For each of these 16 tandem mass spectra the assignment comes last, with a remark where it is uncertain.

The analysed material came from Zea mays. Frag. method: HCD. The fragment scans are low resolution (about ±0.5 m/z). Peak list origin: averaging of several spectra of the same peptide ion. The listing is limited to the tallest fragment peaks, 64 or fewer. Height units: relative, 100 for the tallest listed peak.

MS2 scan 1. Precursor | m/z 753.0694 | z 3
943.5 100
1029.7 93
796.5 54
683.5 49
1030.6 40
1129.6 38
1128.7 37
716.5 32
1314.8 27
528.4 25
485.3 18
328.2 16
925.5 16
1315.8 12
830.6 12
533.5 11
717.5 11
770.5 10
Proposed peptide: HIFSPTIM[Oxidation]WVEALDVLLEK
Reliability: 85%
Other possibilities: something else, probability 15%
Monoisotopic mass: 2256.1864 Da
Assignments:
943.5 100 b8
1029.7 93 y9
796.5 54 b7
683.5 49 b6
1030.6 40 y9 M+1
1129.6 38 b9
1128.7 37 y10
716.5 32 y6
1314.8 27 y11
528.4 25 unknown
485.3 18 b4
328.2 16 unknown
925.5 16 b8-H2O
1315.8 12 y11 M+1
830.6 12 unknown
533.5 11 unknown
717.5 11 y6 M+1
770.5 10 unknown

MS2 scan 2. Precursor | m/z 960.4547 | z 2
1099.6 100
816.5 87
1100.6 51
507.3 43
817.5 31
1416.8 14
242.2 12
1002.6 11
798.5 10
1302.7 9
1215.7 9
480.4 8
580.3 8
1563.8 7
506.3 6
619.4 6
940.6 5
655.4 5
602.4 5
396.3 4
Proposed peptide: GAIDFDSDPWPVISDSAK
Reliability: 90%
Monoisotopic mass: 1918.8949 Da
Assignments:
1099.6 100 y10
816.5 87 y8
1100.6 51 y10 M+1
507.3 43 y5
817.5 31 y8 M+1
1416.8 14 y13
242.2 12 b3
1002.6 11 y9
798.5 10 y8-H2O
1302.7 9 unknown
1215.7 9 unknown
480.4 8 unknown
580.3 8 unknown
1563.8 7 y14
506.3 6 unknown
619.4 6 b6
940.6 5 unknown
655.4 5 unknown
602.4 5 y6-H2O
396.3 4 unknown

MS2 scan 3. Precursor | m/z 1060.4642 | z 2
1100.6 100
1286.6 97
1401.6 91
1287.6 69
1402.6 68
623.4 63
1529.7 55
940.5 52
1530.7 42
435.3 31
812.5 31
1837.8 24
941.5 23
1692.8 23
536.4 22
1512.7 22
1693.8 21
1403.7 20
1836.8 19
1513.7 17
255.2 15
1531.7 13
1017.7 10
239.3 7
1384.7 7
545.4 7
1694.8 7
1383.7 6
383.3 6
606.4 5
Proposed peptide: GLIGSYQDWC[Carbamidomethyl]EGMSTYPR
Reliability: 99%
Monoisotopic mass: 2118.9139 Da
Assignments:
1100.6 100 y9
1286.6 97 y10
1401.6 91 y11
1287.6 69 y10 M+1
1402.6 68 y11 M+1
623.4 63 y5
1529.7 55 y12
940.5 52 y8
1530.7 42 y12 M+1
435.3 31 y3
812.5 31 unknown
1837.8 24 y15 M+1
941.5 23 y8 M+1
1692.8 23 y13
536.4 22 y4
1512.7 22 y12-NH3
1693.8 21 y13 M+1
1403.7 20 unknown
1836.8 19 y15
1513.7 17 y12-NH3 M+1
255.2 15 y2-NH3
1531.7 13 unknown
1017.7 10 unknown
239.3 7 unknown
1384.7 7 y11-NH3
545.4 7 unknown
1694.8 7 unknown
1383.7 6 y11-H2O
383.3 6 unknown
606.4 5 y5-NH3

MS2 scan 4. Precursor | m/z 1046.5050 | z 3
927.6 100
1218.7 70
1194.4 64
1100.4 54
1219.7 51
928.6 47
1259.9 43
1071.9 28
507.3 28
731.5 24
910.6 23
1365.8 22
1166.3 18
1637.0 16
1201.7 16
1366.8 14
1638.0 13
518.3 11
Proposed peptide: FDLMLMGMGPDGHVASLFPGHPVVNENQK
Reliability: 90%
Monoisotopic mass: 3136.4933 Da
Assignments:
927.6 100 y8
1218.7 70 y11
1194.4 64 y23++
1100.4 54 y21++
1219.7 51 y11 M+1
928.6 47 y8 M+1
1259.9 43 y24++
1071.9 28 y20++
507.3 28 b4
731.5 24 y6
910.6 23 y8-NH3
1365.8 22 y12
1166.3 18 unknown
1637.0 16 y15
1201.7 16 y11-NH3
1366.8 14 y12 M+1
1638.0 13 y15 M+1
518.3 11 y4

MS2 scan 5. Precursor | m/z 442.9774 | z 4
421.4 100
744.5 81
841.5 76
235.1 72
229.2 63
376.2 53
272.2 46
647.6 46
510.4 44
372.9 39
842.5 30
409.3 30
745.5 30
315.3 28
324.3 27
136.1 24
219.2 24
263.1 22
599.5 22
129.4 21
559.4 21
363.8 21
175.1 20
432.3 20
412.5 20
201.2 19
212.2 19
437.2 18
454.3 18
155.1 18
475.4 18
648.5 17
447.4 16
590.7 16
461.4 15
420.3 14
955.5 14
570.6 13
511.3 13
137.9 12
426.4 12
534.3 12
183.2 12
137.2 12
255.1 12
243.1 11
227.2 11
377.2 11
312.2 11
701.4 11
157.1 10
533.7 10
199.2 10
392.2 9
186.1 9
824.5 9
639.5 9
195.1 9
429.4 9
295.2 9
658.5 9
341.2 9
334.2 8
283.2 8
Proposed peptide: IDFVPGGQNPPHTHPR
Reliability: 99%
Monoisotopic mass: 1767.8805 Da
Assignments:
421.4 100 y7++
744.5 81 y6
841.5 76 y7
235.1 72 unknown
229.2 63 b2
376.2 53 b3
272.2 46 y2
647.6 46 y5 or y12++
510.4 44 y4
372.9 39 y6++
842.5 30 y7 M+1
409.3 30 y3
745.5 30 y6 M+1
315.3 28 unknown
324.3 27 y5++
136.1 24 unknown
219.2 24 unknown
263.1 22 unknown
599.5 22 y11++
129.4 21 unknown
559.4 21 unknown
363.8 21 unknown
175.1 20 y1
432.3 20 unknown
412.5 20 unknown
201.2 19 a2
212.2 19 unknown
437.2 18 unknown
454.3 18 unknown
155.1 18 unknown
475.4 18 b4
648.5 17 unknown
447.4 16 a4
590.7 16 unknown
461.4 15 unknown
420.3 14 unknown
955.5 14 y8
570.6 13 unknown
511.3 13 y4 M+1
137.9 12 unknown
426.4 12 unknown
534.3 12 unknown
183.2 12 unknown
137.2 12 unknown
255.1 12 unknown
243.1 11 unknown
227.2 11 unknown
377.2 11 b3 M+1
312.2 11 unknown
701.4 11 unknown
157.1 10 unknown
533.7 10 unknown
199.2 10 unknown
392.2 9 y3-NH3
186.1 9 unknown
824.5 9 y7-NH3
639.5 9 unknown
195.1 9 unknown
429.4 9 unknown
295.2 9 unknown
658.5 9 a7
341.2 9 unknown
334.2 8 unknown
283.2 8 unknown

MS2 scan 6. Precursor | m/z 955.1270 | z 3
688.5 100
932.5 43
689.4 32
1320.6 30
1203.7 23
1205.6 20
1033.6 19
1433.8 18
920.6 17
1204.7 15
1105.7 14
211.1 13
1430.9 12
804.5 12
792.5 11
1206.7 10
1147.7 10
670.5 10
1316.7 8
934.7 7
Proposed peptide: INPDIAEEHQLAVIDC[Carbamidomethyl]LEDPDDTLK
Reliability: 90%
Monoisotopic mass: 2862.3593 Da
Assignments:
688.5 100 y6
932.5 43 y8
689.4 32 y6 M+1
1320.6 30 y11
1203.7 23 y21-H2O++
1205.6 20 y10
1033.6 19 unknown
1433.8 18 y12
920.6 17 unknown
1204.7 15 unknown
1105.7 14 unknown
211.1 13 b2-NH3
1430.9 12 b13
804.5 12 unknown
792.5 11 unknown
1206.7 10 y10 M+1
1147.7 10 b10
670.5 10 y6-H2O
1316.7 8 unknown
934.7 7 unknown

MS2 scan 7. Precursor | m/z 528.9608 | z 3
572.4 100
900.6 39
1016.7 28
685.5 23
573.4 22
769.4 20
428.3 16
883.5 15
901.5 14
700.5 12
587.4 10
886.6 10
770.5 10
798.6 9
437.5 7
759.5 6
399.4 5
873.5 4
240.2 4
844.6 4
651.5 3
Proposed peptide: IGNFHMSLIQGVIR
Reliability: 90%
Monoisotopic mass: 1583.8606 Da
Assignments:
572.4 100 y5
900.6 39 b8
1016.7 28 y9
685.5 23 y6
573.4 22 y5 M+1
769.4 20 b7-H2O
428.3 16 unknown
883.5 15 b8-NH3
901.5 14 b8 M+1
700.5 12 b6
587.4 10 unknown
886.6 10 unknown
770.5 10 b7-H2O M+1
798.6 9 y7
437.5 7 unknown
759.5 6 a7
399.4 5 unknown
873.5 4 unknown
240.2 4 unknown
844.6 4 unknown
651.5 3 unknown

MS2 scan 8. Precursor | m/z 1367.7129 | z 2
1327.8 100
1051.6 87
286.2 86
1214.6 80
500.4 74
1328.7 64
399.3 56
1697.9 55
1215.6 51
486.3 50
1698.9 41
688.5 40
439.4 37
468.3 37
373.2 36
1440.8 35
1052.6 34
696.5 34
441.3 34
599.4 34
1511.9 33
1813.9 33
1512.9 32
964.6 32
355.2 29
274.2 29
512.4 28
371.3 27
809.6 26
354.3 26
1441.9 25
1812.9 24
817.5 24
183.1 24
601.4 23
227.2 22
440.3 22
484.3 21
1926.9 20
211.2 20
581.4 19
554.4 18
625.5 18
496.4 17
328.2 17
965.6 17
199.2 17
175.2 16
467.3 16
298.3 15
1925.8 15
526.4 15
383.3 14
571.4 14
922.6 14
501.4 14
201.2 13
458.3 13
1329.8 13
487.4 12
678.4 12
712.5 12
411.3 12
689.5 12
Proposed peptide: GDLLLSPILDGEAILYSFESTPEVR
Reliability: 99%
Monoisotopic mass: 2733.4113 Da
Assignments:
1327.8 100 y11
1051.6 87 y9
286.2 86 b3
1214.6 80 y10
500.4 74 y4
1328.7 64 y11 M+1
399.3 56 b4
1697.9 55 y15
1215.6 51 y10 M+1
486.3 50 unknown
1698.9 41 y15 M+1
688.5 40 y6
439.4 37 unknown
468.3 37 unknown
373.2 36 unknown
1440.8 35 y12
1052.6 34 y9 M+1
696.5 34 b7
441.3 34 unknown
599.4 34 b6
1511.9 33 y13
1813.9 33 y16 M+1
1512.9 32 y13 M+1
964.6 32 y8
355.2 29 unknown
274.2 29 y2
512.4 28 b5
371.3 27 a4
809.6 26 b8
354.3 26 unknown
1441.9 25 y12 M+1
1812.9 24 y16
817.5 24 y7
183.1 24 unknown
601.4 23 y5
227.2 22 unknown
440.3 22 unknown
484.3 21 a5
1926.9 20 unknown
211.2 20 unknown
581.4 19 b6-H2O
554.4 18 unknown
625.5 18 unknown
496.4 17 unknown
328.2 17 unknown
965.6 17 y8 M+1
199.2 17 unknown
175.2 16 y1
467.3 16 unknown
298.3 15 unknown
1925.8 15 unknown
526.4 15 unknown
383.3 14 unknown
571.4 14 a6
922.6 14 b9
501.4 14 y4 M+1
201.2 13 unknown
458.3 13 unknown
1329.8 13 unknown
487.4 12 unknown
678.4 12 b7-H2O
712.5 12 unknown
411.3 12 unknown
689.5 12 y6 M+1

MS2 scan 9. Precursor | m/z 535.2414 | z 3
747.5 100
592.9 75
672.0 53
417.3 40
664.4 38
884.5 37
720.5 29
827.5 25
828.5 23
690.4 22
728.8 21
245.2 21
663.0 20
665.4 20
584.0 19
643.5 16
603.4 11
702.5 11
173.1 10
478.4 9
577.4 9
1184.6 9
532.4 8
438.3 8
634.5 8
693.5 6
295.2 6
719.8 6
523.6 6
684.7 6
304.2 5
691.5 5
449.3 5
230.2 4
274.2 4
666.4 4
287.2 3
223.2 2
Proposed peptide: FNGTN[Deamidated]GGAHGSADLER
Reliability: 99%
Monoisotopic mass: 1602.7023 Da
Assignments:
747.5 100 y7
592.9 75 y12++
672.0 53 y14++
417.3 40 y3
664.4 38 unknown
884.5 37 y8
720.5 29 unknown
827.5 25 unknown
828.5 23 unknown
690.4 22 y6
728.8 21 y15++
245.2 21 b2-NH3
663.0 20 y14-H2O++
665.4 20 unknown
584.0 19 y12-H2O++
643.5 16 y13++
603.4 11 y5
702.5 11 unknown
173.1 10 unknown
478.4 9 y9++
577.4 9 unknown
1184.6 9 y12
532.4 8 y4
438.3 8 unknown
634.5 8 y13-H2O++
693.5 6 unknown
295.2 6 unknown
719.8 6 unknown
523.6 6 unknown
684.7 6 unknown
304.2 5 y2
691.5 5 y6 M+1
449.3 5 unknown
230.2 4 unknown
274.2 4 unknown
666.4 4 unknown
287.2 3 y2-NH3
223.2 2 unknown

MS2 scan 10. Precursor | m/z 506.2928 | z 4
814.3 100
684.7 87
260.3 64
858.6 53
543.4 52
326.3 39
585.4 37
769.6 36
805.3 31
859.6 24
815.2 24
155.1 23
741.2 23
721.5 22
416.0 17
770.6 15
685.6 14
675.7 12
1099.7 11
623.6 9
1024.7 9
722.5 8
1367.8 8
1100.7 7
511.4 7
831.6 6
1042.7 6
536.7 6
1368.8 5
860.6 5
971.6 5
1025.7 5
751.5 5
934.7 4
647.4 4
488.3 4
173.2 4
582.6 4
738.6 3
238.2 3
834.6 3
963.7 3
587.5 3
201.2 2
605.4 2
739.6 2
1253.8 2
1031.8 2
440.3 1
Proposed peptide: GPGAIPIGRPSIHPSPIDLK
Reliability: 90%
Monoisotopic mass: 2021.1422 Da
Assignments:
814.3 100 y15++
684.7 87 unknown
260.3 64 y2
858.6 53 unknown
543.4 52 y15+++
326.3 39 unknown
585.4 37 y5
769.6 36 y7
805.3 31 y15-H2O++
859.6 24 unknown
815.2 24 unknown
155.1 23 b2
741.2 23 unknown
721.5 22 unknown
416.0 17 unknown
770.6 15 y7 M+1
685.6 14 unknown
675.7 12 b14++
1099.7 11 b12-NH3
623.6 9 y18+++
1024.7 9 unknown
722.5 8 unknown
1367.8 8 unknown
1100.7 7 b12-NH3 M+1
511.4 7 unknown
831.6 6 unknown
1042.7 6 unknown
536.7 6 unknown
1368.8 5 unknown
860.6 5 unknown
971.6 5 unknown
1025.7 5 unknown
751.5 5 y7-H2O
934.7 4 y18++
647.4 4 unknown
488.3 4 y4
173.2 4 unknown
582.6 4 unknown
738.6 3 unknown
238.2 3 unknown
834.6 3 unknown
963.7 3 unknown
587.5 3 unknown
201.2 2 unknown
605.4 2 unknown
739.6 2 unknown
1253.8 2 b13
1031.8 2 unknown
440.3 1 unknown

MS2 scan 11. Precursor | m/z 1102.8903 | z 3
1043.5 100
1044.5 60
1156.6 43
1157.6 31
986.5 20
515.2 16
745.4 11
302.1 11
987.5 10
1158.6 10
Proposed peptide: GISAIDAPGM[Oxidation]PFYDPEATSTLLGELNTLIQR
Reliability: 60%
Other possibilities: something else, probability 40%
Assignments:
1043.5 100 y9
1044.5 60 y9 M+1
1156.6 43 y10
1157.6 31 y10 M+1
986.5 20 y8
515.2 16 unknown
745.4 11 unknown
302.1 11 unknown
987.5 10 y8 M+1
1158.6 10 unknown

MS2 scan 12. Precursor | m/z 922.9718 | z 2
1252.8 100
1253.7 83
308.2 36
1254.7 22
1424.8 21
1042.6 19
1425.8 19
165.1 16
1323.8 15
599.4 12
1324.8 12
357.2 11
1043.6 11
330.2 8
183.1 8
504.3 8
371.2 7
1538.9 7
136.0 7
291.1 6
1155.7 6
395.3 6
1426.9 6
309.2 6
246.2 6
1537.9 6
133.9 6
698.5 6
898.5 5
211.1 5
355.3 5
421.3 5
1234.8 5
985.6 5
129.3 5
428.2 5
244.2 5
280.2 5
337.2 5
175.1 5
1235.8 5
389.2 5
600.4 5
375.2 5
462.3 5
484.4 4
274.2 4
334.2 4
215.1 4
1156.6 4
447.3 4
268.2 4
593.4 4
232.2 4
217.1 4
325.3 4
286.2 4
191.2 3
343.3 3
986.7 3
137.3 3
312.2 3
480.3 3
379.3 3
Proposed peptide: FC[Carbamidomethyl]ITAPIGSSIVGFYGR
Reliability: 99%
Monoisotopic mass: 1843.9291 Da
Assignments:
1252.8 100 y12
1253.7 83 y12 M+1
308.2 36 b2
1254.7 22 unknown
1424.8 21 y14
1042.6 19 y10
1425.8 19 y14 M+1
165.1 16 unknown
1323.8 15 y13
599.4 12 y5
1324.8 12 y13 M+1
357.2 11 unknown
1043.6 11 y10 M+1
330.2 8 unknown
183.1 8 unknown
504.3 8 b4-H2O
371.2 7 unknown
1538.9 7 unknown
136.0 7 imm. Y
291.1 6 unknown
1155.7 6 y11
395.3 6 y3
1426.9 6 unknown
309.2 6 unknown
246.2 6 unknown
1537.9 6 y15
133.9 6 unknown
698.5 6 y6
898.5 5 y8
211.1 5 unknown
355.3 5 unknown
421.3 5 b3
1234.8 5 y12-H2O
985.6 5 y9
129.3 5 unknown
428.2 5 unknown
244.2 5 unknown
280.2 5 a2
337.2 5 unknown
175.1 5 y1
1235.8 5 unknown
389.2 5 unknown
600.4 5 y5 M+1
375.2 5 unknown
462.3 5 unknown
484.4 4 unknown
274.2 4 unknown
334.2 4 unknown
215.1 4 y2-NH3
1156.6 4 y11 M+1
447.3 4 unknown
268.2 4 unknown
593.4 4 b5
232.2 4 y2
217.1 4 unknown
325.3 4 unknown
286.2 4 unknown
191.2 3 unknown
343.3 3 unknown
986.7 3 y9 M+1
137.3 3 unknown
312.2 3 unknown
480.3 3 unknown
379.3 3 unknown

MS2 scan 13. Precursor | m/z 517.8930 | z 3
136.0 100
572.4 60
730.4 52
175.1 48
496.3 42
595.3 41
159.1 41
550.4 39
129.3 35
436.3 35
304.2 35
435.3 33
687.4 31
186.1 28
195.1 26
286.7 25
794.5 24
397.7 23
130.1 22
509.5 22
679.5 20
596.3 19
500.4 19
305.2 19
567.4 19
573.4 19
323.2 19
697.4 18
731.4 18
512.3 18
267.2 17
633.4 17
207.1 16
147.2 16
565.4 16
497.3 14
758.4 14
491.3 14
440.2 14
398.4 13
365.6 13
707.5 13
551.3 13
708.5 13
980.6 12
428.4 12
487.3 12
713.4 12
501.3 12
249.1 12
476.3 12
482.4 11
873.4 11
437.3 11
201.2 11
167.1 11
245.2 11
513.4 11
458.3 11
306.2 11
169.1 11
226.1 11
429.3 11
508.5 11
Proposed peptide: HENDVYPM[Oxidation]NGGFR
Reliability: 99%
Monoisotopic mass: 1550.6572 Da
Assignments:
136.0 100 imm. Y
572.4 60 unknown
730.4 52 unknown
175.1 48 y1
496.3 42 b4
595.3 41 b5
159.1 41 unknown
550.4 39 y5
129.3 35 unknown
436.3 35 y4
304.2 35 y2-H2O
435.3 33 unknown
687.4 31 unknown
186.1 28 unknown
195.1 26 unknown
286.7 25 unknown
794.5 24 y7
397.7 23 y7++
130.1 22 unknown
509.5 22 unknown
679.5 20 unknown
596.3 19 b5 M+1
500.4 19 unknown
305.2 19 unknown
567.4 19 a5
573.4 19 unknown
323.2 19 unknown
697.4 18 y6
731.4 18 unknown
512.3 18 unknown
267.2 17 b2
633.4 17 unknown
207.1 16 unknown
147.2 16 unknown
565.4 16 unknown
497.3 14 b4 M+1
758.4 14 b6
491.3 14 unknown
440.2 14 unknown
398.4 13 unknown
365.6 13 unknown
707.5 13 unknown
551.3 13 y5 M+1
708.5 13 unknown
980.6 12 unknown
428.4 12 b7++
487.3 12 unknown
713.4 12 unknown
501.3 12 unknown
249.1 12 unknown
476.3 12 unknown
482.4 11 unknown
873.4 11 unknown
437.3 11 y4 M+1
201.2 11 unknown
167.1 11 unknown
245.2 11 unknown
513.4 11 unknown
458.3 11 unknown
306.2 11 unknown
169.1 11 unknown
226.1 11 unknown
429.3 11 unknown
508.5 11 unknown

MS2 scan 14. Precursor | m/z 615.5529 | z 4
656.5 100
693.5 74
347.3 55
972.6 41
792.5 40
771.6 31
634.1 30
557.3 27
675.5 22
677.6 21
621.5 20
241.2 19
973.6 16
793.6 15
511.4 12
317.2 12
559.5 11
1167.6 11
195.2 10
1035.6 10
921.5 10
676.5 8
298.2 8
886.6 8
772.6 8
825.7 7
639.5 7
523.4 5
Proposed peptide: KDTSPHVSTVDVSANEVEATGTSK
Reliability: 90%
Monoisotopic mass: 2458.1823 Da
Assignments:
656.5 100 b19+++
693.5 74 y7
347.3 55 y7++
972.6 41 unknown
792.5 40 y8
771.6 31 unknown
634.1 30 b12++
557.3 27 unknown
675.5 22 y7-H2O
677.6 21 b13++
621.5 20 unknown
241.2 19 unknown
973.6 16 unknown
793.6 15 y8 M+1
511.4 12 b5-H2O
317.2 12 a3 or y3-H2O
559.5 11 unknown
1167.6 11 b11
195.2 10 unknown
1035.6 10 y10
921.5 10 y9
676.5 8 unknown
298.2 8 unknown
886.6 8 unknown
772.6 8 unknown
825.7 7 b16-H2O++
639.5 7 unknown
523.4 5 unknown

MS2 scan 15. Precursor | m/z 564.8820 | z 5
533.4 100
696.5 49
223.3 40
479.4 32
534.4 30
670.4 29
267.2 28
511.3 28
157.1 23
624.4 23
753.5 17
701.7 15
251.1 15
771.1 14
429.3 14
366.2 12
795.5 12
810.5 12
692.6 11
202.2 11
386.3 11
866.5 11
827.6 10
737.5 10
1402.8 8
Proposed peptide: HHPGQIESAAIMEHILEGSSYMALAK
Reliability: 60%
Other possibilities: something else, probability 40%
Assignments:
533.4 100 y5
696.5 49 y6
223.3 40 unknown
479.4 32 b9++
534.4 30 y5 M+1
670.4 29 b6
267.2 28 y5++
511.3 28 y14-H2O+++ or y14-NH3+++
157.1 23 unknown
624.4 23 unknown
753.5 17 unknown
701.7 15 b13++ or y13-H2O++
251.1 15 unknown
771.1 14 unknown
429.3 14 b4
366.2 12 unknown
795.5 12 unknown
810.5 12 unknown
692.6 11 b13-H2O++
202.2 11 unknown
386.3 11 unknown
866.5 11 unknown
827.6 10 unknown
737.5 10 unknown
1402.8 8 y13-NH3

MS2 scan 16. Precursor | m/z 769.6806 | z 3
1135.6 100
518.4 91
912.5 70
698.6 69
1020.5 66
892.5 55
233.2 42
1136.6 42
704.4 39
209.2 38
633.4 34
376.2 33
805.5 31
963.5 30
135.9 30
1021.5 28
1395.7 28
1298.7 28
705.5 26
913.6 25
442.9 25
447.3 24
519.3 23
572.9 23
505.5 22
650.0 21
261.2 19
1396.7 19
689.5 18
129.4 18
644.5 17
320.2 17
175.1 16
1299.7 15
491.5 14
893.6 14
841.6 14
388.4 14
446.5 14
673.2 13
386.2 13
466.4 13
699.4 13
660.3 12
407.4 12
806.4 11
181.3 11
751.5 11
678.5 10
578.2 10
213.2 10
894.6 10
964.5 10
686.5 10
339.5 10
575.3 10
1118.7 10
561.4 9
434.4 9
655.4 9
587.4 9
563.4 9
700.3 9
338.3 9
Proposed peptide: HAEKPDYAPYN[Deamidated]GASTADGGTGAR
Reliability: 99%
Monoisotopic mass: 2306.0200 Da
Assignments:
1135.6 100 y13
518.4 91 y6
912.5 70 b8
698.6 69 y15++
1020.5 66 y12
892.5 55 y10
233.2 42 unknown
1136.6 42 y13 M+1
704.4 39 y8
209.2 38 b2
633.4 34 y7
376.2 33 unknown
805.5 31 y9
963.5 30 y11
135.9 30 unknown
1021.5 28 y12 M+1
1395.7 28 y15
1298.7 28 y14
705.5 26 unknown
913.6 25 b8 M+1
442.9 25 unknown
447.3 24 unknown
519.3 23 y6 M+1
572.9 23 unknown
505.5 22 b9++
650.0 21 y14++
261.2 19 unknown
1396.7 19 y15 M+1
689.5 18 y15-H2O++
129.4 18 unknown
644.5 17 b11++
320.2 17 b3-H2O
175.1 16 y1
1299.7 15 y14 M+1
491.5 14 unknown
893.6 14 y10 M+1
841.6 14 b7
388.4 14 unknown
446.5 14 unknown
673.2 13 b12++
386.2 13 unknown
466.4 13 b4
699.4 13 unknown
660.3 12 b6-H2O
407.4 12 unknown
806.4 11 y9 M+1
181.3 11 a2
751.5 11 unknown
678.5 10 b6
578.2 10 unknown
213.2 10 unknown
894.6 10 unknown
964.5 10 y11 M+1
686.5 10 y8-H2O
339.5 10 unknown
575.3 10 unknown
1118.7 10 unknown
561.4 9 unknown
434.4 9 unknown
655.4 9 unknown
587.4 9 unknown
563.4 9 b5
700.3 9 unknown
338.3 9 b3